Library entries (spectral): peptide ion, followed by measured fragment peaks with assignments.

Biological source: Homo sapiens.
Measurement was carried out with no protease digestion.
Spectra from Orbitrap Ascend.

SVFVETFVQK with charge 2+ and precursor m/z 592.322
114.091: 3%, 120.081: 38% imm(F), 129.102: 7% y1-H2O, 130.086: 3% y1-NH3,
133.086: 4%, 136.076: 13%, 147.113: 3% y1, 157.097: 8%,
159.092: 3%, 159.113: 69% a2, 166.087: 3%, 177.112: 3%,
182.081: 4%, 185.092: 6%, 187.108: 12% b2, 207.113: 3%,
219.149: 34% int. VF-CO, 221.128: 5% int. TF-CO, 238.118: 2%, 247.144: 8% int. VF,
249.124: 3% int. TF, 256.130: 10%, 257.161: 4% y2-H2O, 258.145: 5% y2-NH3,
267.134: 2%, 275.171: 8% y2, 289.154: 5%, 315.182: 4%,
334.177: 14% b3, 350.151: 2%, 351.207: 4%, 360.155: 2% int. ETF-H2O,
374.240: 6% y3, 378.166: 2% int. ETF, 391.199: 3%, 419.193: 2%,
451.219: 10%, 459.225: 3%, 477.236: 3% int. FVET, 503.302: 5%,
514.813: 10%, 521.308: 9% y4, 547.334: 2%, 579.315: 6%,
606.292: 3%, 622.357: 19% y5, 632.342: 3%, 723.376: 2%,
733.386: 11% y6-H2O, 745.428: 9%, 751.399: 75% y6, 765.393: 12%,
850.469: 46% y7, 858.515: 2%, 915.535: 17%, 928.458: 10%,
933.454: 2%, 934.454: 17%, 997.537: 100% y8, 999.495: 12%,
1028.621: 4%, 1035.496: 3%, 1096.548: 8%, 1183.587: 8%
Reliability: 0.99

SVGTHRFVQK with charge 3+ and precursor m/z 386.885
110.060: 4%, 110.071: 13% imm(H), 113.071: 3%, 120.081: 6% imm(F),
129.102: 54% y1-H2O, 130.086: 24% y1-NH3, 136.076: 13%, 145.097: 9%,
147.113: 15% y1, 159.077: 3% int. GT, 159.113: 100% a2, 169.133: 3%,
173.092: 4%, 173.129: 11%, 187.108: 5% b2, 195.113: 4%,
201.123: 3%, 227.175: 8%, 239.151: 3%, 240.134: 9%,
254.162: 6%, 256.178: 5%, 257.161: 5% y2-H2O, 258.145: 10% y2-NH3,
275.171: 8% y2, 309.156: 3%, 346.210: 3%, 374.240: 5% y3,
378.224: 6%, 399.724: 5%, 429.247: 4%, 452.237: 8% int. GTHR,
469.256: 4%, 477.768: 6% y8-H2O 2+, 478.260: 11% y8-NH3 2+, 486.281: 4%,
502.299: 17%, 503.330: 3%, 527.198: 4%, 535.324: 5%,
544.347: 4%, 599.303: 9%, 600.382: 3%, 601.370: 16%,
643.364: 5%, 658.383: 10%, 660.381: 4% y5-NH3, 668.362: 3%,
670.379: 31%, 677.408: 4% y5, 698.375: 23%, 726.354: 4%,
797.445: 5% y6-NH3, 798.436: 5%, 814.471: 19% y6, 826.435: 33%,
844.444: 6%, 857.482: 3%, 893.476: 7%, 914.505: 20%,
972.538: 98% y8, 985.542: 26%, 1071.606: 9% y9, 1156.697: 25%
Reliability: 0.99

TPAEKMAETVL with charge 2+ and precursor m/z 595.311
110.071: 2%, 120.081: 25%, 127.086: 2%, 129.102: 8%,
132.102: 4% y1, 136.062: 6%, 136.076: 9%, 147.113: 3%,
155.082: 3%, 165.055: 3%, 171.113: 4% a2, 173.129: 7%,
182.082: 4%, 199.108: 4% b2, 221.085: 6%, 231.171: 4% y2,
248.161: 5%, 259.165: 4%, 281.052: 11%, 285.010: 8%,
288.134: 2%, 299.062: 2%, 318.177: 2%, 355.070: 32%,
399.188: 2% b4, 402.983: 2%, 442.755: 4%, 445.155: 2%,
459.291: 3%, 465.241: 3%, 470.233: 3%, 498.251: 2%,
515.786: 3%, 529.763: 3% b10 2+, 573.008: 5%, 577.318: 2%,
658.324: 3% b6, 682.332: 7%, 713.128: 54%, 729.359: 3% b7,
786.448: 8%, 801.398: 3%, 829.396: 12%, 840.389: 2% b8-H2O,
846.446: 2%, 858.405: 14% b8, 860.410: 2%, 862.360: 3%,
883.501: 79%, 889.433: 3%, 914.488: 8%, 941.442: 29% b9-H2O,
942.485: 15%, 957.469: 4%, 959.450: 35% b9, 986.536: 5%,
991.512: 4% y9, 1012.504: 5%, 1015.534: 3%, 1040.515: 21% b10-H2O,
1043.527: 5%, 1058.519: 3% b10, 1171.622: 13%, 1189.642: 100%
Reliability: 0.99

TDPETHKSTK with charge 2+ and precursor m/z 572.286
110.071: 2% imm(H), 120.996: 2%, 121.009: 1%, 121.016: 1%,
121.023: 2%, 121.041: 2%, 121.048: 1%, 121.055: 2%,
121.062: 1%, 121.070: 1%, 129.066: 1%, 129.102: 3% y1-H2O,
147.113: 1% y1, 171.076: 2%, 189.087: 3% a2, 199.108: 1% int. PE-CO,
217.082: 3% b2, 227.102: 3% int. PE, 335.193: 2% y3, 374.240: 1%,
426.233: 1%, 446.237: 2%, 463.287: 1% y4, 485.270: 1%,
508.271: 2%, 521.761: 2% y9 2+, 554.328: 2%, 563.276: 4% precursor-H2O 2+,
564.307: 1%, 593.305: 1% int. PETHK, 600.349: 2% y5, 701.394: 5% y6,
830.437: 3% y7, 909.484: 14% y8-H2O, 927.490: 100% y8, 1143.564: 30% precursor
Reliability: 0.99